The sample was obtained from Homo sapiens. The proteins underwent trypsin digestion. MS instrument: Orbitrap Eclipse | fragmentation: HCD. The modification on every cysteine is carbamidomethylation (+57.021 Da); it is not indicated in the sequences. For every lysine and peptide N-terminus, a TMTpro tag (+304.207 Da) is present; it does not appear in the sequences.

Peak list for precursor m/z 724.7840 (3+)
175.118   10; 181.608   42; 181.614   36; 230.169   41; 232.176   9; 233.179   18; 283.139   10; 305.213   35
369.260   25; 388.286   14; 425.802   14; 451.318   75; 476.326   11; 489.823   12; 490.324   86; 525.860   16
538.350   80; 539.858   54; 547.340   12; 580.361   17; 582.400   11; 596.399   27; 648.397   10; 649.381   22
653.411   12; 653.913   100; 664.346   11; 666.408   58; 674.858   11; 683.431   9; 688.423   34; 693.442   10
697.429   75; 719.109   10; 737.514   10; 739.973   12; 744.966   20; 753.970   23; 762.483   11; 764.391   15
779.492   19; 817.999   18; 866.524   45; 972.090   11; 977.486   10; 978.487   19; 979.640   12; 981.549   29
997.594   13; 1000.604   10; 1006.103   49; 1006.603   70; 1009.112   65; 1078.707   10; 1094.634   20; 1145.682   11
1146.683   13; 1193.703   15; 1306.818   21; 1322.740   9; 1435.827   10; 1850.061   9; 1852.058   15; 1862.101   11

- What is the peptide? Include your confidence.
  1) KIEVLDSLQSK 0.99

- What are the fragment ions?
  451.318 → y1+
538.350 → y2+
666.408 → y3+
779.492 → y4+
866.524 → y5+
981.549 → y6+
1094.634 → y7+
1193.703 → y8+
1322.740 → y9+
1435.827 → y10+
737.514 → b1+
369.260 → b1++
425.802 → b2++
979.640 → b3+
490.324 → b3++
1078.707 → b4+
539.858 → b4++
596.399 → b5++
1306.818 → b6+
653.913 → b6++
697.429 → b7++
753.970 → b8++
817.999 → b9++
648.397 → y3-H2O+
649.381 → y3-NH3+
688.423 → b7-H2O++
744.966 → b8-H2O++
719.109 → prec-NH3+++
305.213 → intact tag